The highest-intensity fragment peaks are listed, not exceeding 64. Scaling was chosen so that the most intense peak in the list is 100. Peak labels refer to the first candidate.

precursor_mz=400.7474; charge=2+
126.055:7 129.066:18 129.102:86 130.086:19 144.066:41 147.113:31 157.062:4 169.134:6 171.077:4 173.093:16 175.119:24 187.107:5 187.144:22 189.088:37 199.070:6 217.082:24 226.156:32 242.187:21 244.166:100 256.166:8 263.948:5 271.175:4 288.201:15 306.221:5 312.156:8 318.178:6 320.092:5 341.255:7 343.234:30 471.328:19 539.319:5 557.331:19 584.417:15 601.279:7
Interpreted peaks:
147.113 → y1
244.166 → y2
343.234 → y3
471.328 → y4
584.417 → y5
217.082 → b2
557.331 → b5
129.102 → y1-H2O
130.086 → y1-NH3
226.156 → y2-H2O
199.070 → b2-H2O
312.156 → b3-H2O
539.319 → b5-H2O
189.088 → a2
242.187 → internal IK
341.255 → internal IKV
Suggested sequence: DTIKVPK
Match probability: 99%
PTMs: none | Mass error: -0.1 ppm | Explained intensity: 69% | Bonds covered: 5 of 6 | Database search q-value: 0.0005 | From protein: Exo-beta-1,3-glucanase Exg0 (AFUA_1G14450, E9R226) | Position in protein: 625-631 | Observed mass: 799.480 Da | Order not shown by the fragments: D1-T2

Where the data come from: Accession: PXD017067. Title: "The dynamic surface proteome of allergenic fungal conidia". The digesting enzyme was trypsin. The mass spectrometer used for acquisition was Q Exactive.